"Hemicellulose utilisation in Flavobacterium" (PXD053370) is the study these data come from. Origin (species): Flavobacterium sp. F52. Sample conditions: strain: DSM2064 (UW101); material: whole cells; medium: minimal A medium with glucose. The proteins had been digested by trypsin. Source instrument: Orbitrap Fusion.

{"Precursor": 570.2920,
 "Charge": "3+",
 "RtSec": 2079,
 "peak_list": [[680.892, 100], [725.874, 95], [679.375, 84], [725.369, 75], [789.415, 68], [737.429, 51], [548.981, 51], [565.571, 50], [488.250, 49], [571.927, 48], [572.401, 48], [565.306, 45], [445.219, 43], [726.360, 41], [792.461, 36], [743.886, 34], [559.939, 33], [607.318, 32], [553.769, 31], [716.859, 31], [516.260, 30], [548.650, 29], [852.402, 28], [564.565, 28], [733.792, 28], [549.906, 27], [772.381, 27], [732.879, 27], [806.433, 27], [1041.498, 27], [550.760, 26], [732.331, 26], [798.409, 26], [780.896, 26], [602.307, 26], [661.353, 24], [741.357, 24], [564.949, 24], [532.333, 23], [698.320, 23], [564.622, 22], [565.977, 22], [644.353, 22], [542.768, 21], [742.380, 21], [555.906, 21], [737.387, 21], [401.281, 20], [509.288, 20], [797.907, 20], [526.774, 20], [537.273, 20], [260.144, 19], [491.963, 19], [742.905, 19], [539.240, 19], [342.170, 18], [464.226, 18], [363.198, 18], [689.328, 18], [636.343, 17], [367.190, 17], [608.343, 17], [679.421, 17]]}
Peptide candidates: {"MKEVDQWLEQFKK": "strong"}
Mods: none; Elemental formula: C78H121N19O22S; Monoisotopic mass: 1707.8654 Da; Order not shown by the fragments: E3-V4, D5-W7, E9-K13
Assignments:
725.87: y11^2+ M+1
679.38: y5
725.37: y11^2+
789.42: y12^2+
488.25: b4
792.46: y6
716.86: y11-NH3^2+
780.90: y12-NH3^2+
602.31: y9-H2O^2+
564.62: p-NH3^3+
260.14: b2